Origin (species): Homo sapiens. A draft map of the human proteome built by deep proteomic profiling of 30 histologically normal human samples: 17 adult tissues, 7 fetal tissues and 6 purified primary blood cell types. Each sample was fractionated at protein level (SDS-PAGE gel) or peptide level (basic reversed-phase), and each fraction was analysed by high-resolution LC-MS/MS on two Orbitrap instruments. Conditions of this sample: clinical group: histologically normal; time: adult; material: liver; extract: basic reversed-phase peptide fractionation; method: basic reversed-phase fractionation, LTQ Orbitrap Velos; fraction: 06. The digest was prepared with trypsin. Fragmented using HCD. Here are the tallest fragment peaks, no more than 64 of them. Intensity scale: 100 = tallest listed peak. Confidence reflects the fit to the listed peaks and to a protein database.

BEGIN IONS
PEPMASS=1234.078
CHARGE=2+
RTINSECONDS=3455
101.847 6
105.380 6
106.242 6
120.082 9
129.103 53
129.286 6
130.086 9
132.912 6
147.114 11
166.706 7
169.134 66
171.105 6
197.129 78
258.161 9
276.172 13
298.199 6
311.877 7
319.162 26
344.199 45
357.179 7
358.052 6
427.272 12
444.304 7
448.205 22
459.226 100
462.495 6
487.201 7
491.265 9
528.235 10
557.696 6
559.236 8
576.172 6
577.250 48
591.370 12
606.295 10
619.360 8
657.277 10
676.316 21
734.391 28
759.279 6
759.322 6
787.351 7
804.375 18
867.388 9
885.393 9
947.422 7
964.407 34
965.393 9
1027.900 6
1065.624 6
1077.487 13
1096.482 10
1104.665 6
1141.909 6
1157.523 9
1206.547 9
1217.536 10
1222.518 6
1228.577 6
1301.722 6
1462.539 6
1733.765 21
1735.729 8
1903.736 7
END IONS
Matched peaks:
| m/z | ion |
|---|---|
| 147.114 | y(1) |
| 319.162 | y(3) |
| 448.205 | y(4) |
| 577.250 | y(5) |
| 676.316 | y(6) |
| 804.375 | y(7) |
| 964.407 | y(8) |
| 1077.487 | y(9) |
| 1206.547 | y(10) |
| 1733.765 | y(15) |
| 867.388 | y(15)(2+) |
| 1096.482 | y(19)(2+) |
| 276.172 | b(2) |
| 619.360 | b(5) |
| 734.391 | b(6) |
| 129.103 | y(1)-18 |
| 130.086 | y(1)-17 |
| 559.236 | y(5)-18 |
| 787.351 | y(7)-17 |
| 258.161 | b(2)-18 |
| 591.370 | a(5) |
| 344.199 | int FPV |
| 357.179 | int QVE |
| 459.226 | int PVFN[Deamidated] |
| 491.265 | int FPVF |
| 528.235 | int PATEE |
| 657.277 | int PATEEE |
| 120.082 | Imm-F |
Top hit: KFPVFN[Deamidated]PATEEELC[Carbamidomethyl]QVEEGDK 99%
Modifications: deamidation on N6 and carbamidomethylation on C14 | Elemental formula: C108H163N25O39S | Bond coverage: 12 of 20 | Protein match: Aldehyde dehydrogenase 1A1 (ALDH1A1, P00352) | Location: 37-57 | Precursor neutral mass: 2466.141 Da